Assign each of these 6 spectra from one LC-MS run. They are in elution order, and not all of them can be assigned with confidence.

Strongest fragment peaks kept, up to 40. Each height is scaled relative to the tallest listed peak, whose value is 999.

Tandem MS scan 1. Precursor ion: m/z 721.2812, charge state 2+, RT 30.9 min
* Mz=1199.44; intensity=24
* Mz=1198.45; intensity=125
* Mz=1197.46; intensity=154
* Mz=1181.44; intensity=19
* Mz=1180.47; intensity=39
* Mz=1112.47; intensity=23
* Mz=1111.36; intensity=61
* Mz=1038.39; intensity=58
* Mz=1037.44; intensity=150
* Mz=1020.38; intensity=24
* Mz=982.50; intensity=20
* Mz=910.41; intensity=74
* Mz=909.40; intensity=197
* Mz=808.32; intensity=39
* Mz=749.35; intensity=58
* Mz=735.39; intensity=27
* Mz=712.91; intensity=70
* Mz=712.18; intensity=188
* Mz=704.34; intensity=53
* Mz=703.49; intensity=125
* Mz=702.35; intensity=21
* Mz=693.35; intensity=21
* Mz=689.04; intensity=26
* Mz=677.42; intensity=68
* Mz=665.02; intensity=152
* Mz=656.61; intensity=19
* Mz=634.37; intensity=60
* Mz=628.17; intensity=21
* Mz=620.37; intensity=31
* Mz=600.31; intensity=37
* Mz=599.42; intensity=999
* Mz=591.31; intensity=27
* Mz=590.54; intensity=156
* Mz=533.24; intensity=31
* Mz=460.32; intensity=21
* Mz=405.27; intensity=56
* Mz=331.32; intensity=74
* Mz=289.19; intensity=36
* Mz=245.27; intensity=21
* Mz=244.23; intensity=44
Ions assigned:
y2 +PK 244.23
y3 +S 331.32
y4 +E 460.32
y5 +C(pam) 634.37
y6 +D 749.35
y7 +C(cam) 909.40
y8 +Q 1037.44
y9 +C(cam) 1197.46
y9(2+) 599.42
y10(2+) +M 665.02
b3 +LMC(cam) 405.27
b4 +Q 533.24
b5 +C(cam) 693.35
b6 +D 808.32
b7 +C(pam) 982.50
b8 +E 1111.36
b9 +S 1198.45
y8-NH3 1020.38
y9-H2O(2+) 590.54
precursor-H2O(2+) 712.18
y7 13C 910.41
y8 13C 1038.39
b8 13C 1112.47
b9 13C 1199.44
What it could be: {"LMC(cam)QC(cam)DC(pam)ESPK": "90%"}
Mods: carbamidomethylation on C3, carbamidomethylation on C5 and propionamide on C7
Formula: C55H92N16O21S4
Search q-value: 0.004

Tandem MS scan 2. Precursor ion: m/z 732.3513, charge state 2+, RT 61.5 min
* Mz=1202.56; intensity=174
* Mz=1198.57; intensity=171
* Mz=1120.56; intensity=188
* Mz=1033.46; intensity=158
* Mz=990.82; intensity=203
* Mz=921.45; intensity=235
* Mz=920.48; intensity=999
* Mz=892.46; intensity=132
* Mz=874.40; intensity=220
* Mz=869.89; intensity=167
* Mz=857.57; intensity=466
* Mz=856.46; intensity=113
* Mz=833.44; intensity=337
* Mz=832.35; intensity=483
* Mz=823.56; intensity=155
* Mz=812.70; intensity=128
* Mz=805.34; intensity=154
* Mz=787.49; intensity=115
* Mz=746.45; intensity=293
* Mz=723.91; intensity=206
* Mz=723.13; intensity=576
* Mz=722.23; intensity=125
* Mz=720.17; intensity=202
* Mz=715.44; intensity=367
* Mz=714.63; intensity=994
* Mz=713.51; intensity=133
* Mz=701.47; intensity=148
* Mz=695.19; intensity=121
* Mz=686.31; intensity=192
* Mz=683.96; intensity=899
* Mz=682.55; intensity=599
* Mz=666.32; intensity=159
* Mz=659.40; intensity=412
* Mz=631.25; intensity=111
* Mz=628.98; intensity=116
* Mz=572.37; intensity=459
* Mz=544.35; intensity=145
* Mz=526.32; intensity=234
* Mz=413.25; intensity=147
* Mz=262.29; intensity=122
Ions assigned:
y2 +SR 262.29
y5 +PNV 572.37
y6 +S 659.40
y7 +S 746.45
y8 +S 833.44
y9 +S 920.48
y10 +I 1033.46
y11 +S 1120.56
b5 544.35
b6 +S 631.25
b8 +SS 805.34
b9 +S 892.46
b12 +PNV 1202.56
b4-H2O 413.25
b5-H2O 526.32
b9-H2O 874.40
precursor-H2O(2+) 723.13
y9 13C 921.45
What it could be: {"N(deam)DISISSSSPNVSR": "98%"}
Mods: deamidation on N1
Formula: C58H98N18O26
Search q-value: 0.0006

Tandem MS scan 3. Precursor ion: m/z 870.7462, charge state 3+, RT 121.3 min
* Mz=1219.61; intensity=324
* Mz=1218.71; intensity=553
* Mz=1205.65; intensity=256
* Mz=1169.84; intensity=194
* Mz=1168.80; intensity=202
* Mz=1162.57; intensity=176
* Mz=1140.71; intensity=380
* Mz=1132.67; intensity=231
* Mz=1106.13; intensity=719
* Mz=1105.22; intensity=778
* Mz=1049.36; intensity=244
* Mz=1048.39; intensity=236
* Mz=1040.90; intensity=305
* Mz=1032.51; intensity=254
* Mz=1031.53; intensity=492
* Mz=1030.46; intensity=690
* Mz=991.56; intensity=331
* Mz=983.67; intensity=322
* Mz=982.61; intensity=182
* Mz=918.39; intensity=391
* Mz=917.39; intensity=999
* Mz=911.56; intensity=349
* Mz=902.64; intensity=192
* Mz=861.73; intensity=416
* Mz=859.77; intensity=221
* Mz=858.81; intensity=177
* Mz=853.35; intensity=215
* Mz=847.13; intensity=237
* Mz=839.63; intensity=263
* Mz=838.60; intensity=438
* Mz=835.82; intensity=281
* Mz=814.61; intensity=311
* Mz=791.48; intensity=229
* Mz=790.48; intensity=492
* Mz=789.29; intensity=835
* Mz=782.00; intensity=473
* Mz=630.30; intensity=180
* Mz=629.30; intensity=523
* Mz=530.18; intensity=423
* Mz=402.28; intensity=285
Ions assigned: nothing assigned
What it could be: not identified

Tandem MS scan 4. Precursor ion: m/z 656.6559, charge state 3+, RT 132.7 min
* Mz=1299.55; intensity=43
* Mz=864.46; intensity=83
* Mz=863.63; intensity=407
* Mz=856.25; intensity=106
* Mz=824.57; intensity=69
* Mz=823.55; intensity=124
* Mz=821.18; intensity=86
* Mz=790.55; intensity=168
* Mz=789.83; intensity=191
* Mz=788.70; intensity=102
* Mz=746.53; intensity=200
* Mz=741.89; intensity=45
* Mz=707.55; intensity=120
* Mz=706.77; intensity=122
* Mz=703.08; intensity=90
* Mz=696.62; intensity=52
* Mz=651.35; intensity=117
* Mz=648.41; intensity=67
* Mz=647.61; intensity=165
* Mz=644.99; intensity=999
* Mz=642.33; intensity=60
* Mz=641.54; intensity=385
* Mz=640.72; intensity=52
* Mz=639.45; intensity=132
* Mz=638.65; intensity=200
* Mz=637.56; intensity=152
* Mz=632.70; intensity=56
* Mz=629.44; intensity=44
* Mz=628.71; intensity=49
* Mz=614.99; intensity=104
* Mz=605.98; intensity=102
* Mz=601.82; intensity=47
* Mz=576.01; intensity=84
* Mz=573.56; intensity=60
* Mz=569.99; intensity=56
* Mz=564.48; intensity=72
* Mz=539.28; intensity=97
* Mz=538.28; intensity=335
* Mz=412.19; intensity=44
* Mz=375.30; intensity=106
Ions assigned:
y3 +AER 375.30
y4 +Y 538.28
y5 +L 651.35
y7 +TA 823.55
y7(2+) 412.19
y10(2+) +HLE 601.82
y11(2+) +A 637.56
y12(2+) +M 703.08
y13(2+) +S 746.53
y14(2+) +S 789.83
y15(2+) +F 863.63
y15(3+) 576.01
b10(2+) 573.56
b11-H2O(2+) 614.99
b12-H2O 1299.55
b14-H2O(2+) 788.70
y4 13C 539.28
y7 13C 824.57
What it could be: {"ELFSSMAHLETALYAER": "99%"}
Mods: none
Formula: C87H134N22O28S
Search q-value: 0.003
Termini: one end was not made by the enzyme

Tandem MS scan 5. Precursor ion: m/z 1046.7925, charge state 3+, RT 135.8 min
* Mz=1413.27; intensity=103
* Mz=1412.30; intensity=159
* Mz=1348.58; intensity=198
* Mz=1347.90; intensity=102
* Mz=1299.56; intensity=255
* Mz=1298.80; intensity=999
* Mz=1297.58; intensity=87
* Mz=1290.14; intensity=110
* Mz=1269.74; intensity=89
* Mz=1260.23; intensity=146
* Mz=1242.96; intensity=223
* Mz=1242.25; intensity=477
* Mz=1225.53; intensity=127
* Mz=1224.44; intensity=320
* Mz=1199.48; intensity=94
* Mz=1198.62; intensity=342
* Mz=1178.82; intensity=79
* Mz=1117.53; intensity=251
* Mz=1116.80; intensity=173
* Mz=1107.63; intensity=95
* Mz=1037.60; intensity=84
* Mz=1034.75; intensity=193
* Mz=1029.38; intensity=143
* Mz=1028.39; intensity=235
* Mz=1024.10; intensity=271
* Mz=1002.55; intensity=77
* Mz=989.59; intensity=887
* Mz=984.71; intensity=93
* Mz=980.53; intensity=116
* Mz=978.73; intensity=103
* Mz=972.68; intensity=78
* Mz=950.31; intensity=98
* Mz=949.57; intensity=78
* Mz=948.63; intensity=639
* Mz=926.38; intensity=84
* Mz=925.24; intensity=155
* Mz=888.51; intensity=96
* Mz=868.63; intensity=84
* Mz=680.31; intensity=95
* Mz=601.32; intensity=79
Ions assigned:
y8 925.24
y16(2+) 950.31
y17(2+) +F 1024.10
y18(2+) +W 1116.80
y19(2+) +Y 1198.62
y20(2+) +S 1242.25
y21(2+) +L 1298.80
y22(2+) +V 1348.58
y23(2+) +Q 1412.30
y24(3+) +Q 984.71
b16(2+) 989.59
b8-NH3 888.51
y8 13C 926.38
What it could be: {"GEQQVLSYWFFNNNHNFSPGGTC(cam)YDR via the M+1 peak": "85%"}
Mods: carbamidomethylation on C23
Formula: C140H189N39O43S
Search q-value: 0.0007

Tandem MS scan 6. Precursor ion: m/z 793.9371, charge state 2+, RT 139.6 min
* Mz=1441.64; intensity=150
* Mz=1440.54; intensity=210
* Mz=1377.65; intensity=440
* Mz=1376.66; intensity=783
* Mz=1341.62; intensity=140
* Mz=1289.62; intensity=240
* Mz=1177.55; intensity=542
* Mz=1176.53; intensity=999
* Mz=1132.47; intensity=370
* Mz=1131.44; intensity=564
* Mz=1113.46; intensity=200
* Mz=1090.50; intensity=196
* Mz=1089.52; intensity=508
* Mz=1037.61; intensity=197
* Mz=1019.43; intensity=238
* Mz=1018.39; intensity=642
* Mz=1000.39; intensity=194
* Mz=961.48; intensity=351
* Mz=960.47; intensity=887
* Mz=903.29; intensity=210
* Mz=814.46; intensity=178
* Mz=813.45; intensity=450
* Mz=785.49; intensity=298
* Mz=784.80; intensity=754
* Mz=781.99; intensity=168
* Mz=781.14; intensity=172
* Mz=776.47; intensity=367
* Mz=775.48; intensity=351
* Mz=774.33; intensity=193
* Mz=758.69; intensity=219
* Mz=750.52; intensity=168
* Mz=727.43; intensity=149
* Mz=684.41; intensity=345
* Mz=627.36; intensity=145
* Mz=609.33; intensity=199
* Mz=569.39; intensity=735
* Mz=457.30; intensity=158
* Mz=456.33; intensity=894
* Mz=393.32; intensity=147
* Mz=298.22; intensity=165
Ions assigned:
y4 456.33
y5 +L 569.39
y6 +D 684.41
y7 +E 813.45
y8 +F 960.47
y9 +E 1089.52
y10 +S 1176.53
y11 +L 1289.62
y12 +S 1376.66
b3 +PLS 298.22
b6 +LSE 627.36
b7 +F 774.33
b8 +E 903.29
b9 +D 1018.39
b10 +L 1131.44
b12 +PL 1341.62
b4-H2O 393.32
b6-H2O 609.33
b9-H2O 1000.39
b10-H2O 1113.46
precursor-H2O(2+) 784.80
y4 13C 457.30
y7 13C 814.46
y8 13C 961.48
b9 13C 1019.43
y9 13C 1090.50
b10 13C 1132.47
y10 13C 1177.55
y12 13C 1377.65
What it could be: {"PLSLSEFEDLPLVK": "99%"}
Mods: none
Formula: C74H119N15O23
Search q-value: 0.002

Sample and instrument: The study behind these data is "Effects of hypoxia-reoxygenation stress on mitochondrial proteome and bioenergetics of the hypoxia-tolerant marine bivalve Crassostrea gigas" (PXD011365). The sample material stems from Magallana gigas. Gill mitochondria isolated; total proteins separated by 1D PAGE and in-gel trypsin digested (LTQ Orbitrap Classic), or phosphoproteins enriched with Pro-Q Diamond, short 1D PAGE cleanup, in-gel digestion, StageTips; C18 nanoLC, data-dependent CID MS/MS on LTQ Orbitrap Velos. Conditions of this sample: material: gill mitochondria; extract: phosphoprotein-enriched mitochondrial proteins. Enzyme used for proteolysis: trypsin. Fragmentation was done with CID. Fragment m/z values are accurate only to about 0.5.